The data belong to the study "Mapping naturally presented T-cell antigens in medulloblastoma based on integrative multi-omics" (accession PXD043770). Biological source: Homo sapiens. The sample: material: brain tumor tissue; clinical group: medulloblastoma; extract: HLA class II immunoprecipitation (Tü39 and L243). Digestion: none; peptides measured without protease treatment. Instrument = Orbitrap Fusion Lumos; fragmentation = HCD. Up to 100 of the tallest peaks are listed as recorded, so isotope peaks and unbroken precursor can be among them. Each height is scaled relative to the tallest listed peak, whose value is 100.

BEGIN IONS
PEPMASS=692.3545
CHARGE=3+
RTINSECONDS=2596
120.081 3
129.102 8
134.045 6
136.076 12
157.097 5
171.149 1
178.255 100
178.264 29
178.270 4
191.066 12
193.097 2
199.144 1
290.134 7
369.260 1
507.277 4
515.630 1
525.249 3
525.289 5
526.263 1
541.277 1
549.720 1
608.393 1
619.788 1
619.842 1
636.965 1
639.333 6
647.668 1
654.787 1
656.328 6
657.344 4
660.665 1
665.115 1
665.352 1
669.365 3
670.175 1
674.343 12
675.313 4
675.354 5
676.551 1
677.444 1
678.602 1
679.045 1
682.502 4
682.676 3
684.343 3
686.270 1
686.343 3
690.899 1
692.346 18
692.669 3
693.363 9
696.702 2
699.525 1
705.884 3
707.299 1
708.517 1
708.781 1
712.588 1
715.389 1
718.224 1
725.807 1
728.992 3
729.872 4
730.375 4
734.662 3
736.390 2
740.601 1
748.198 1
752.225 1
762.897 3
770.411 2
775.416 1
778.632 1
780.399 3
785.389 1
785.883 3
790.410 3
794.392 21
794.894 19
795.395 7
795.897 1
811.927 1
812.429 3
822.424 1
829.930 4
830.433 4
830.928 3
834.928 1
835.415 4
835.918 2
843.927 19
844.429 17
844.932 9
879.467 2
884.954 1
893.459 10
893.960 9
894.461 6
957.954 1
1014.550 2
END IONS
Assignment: VIRNGEKM[+15.9949]SINAEEVVVGD
Probability: 99%
Lower-ranked matches: nothing close
Chemical formula: C86H147N25O32S; Theoretical neutral mass: 2074.0365 Da; Matched intensity: 34%; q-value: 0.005; From protein: Sodium/potassium-transporting ATPase subunit alpha-1 (ATP1A1, P05023); Location: 171-189; Taxon: Homo sapiens; Observed mass: 2074.042 Da; Order not fixed by the main ion series: V1-R3, N4-E6, K7-A12
Fragment annotation:
y1: 134.045
y2: 191.066
y3: 290.134
b3: 369.260
b6: 669.365
b12^2: 665.352
b13^2: 729.872
b14^2: 794.392
b15^2: 843.927
b16^2: 893.459
b14-H2O^2: 785.389
b14-NH3^2: 785.883
b15-H2O^2: 834.928
b15-NH3^2: 835.415
b16-NH3^2: 884.954
parent-H2O^3: 686.343
b13^2 M+1: 730.375
b14^2 M+1: 794.894
b14^2 M+2: 795.395
b14^2 M+3: 795.897
b15-NH3^2 M+1: 835.918
b15^2 M+1: 844.429
b15^2 M+2: 844.932
b16^2 M+1: 893.960
b16^2 M+2: 894.461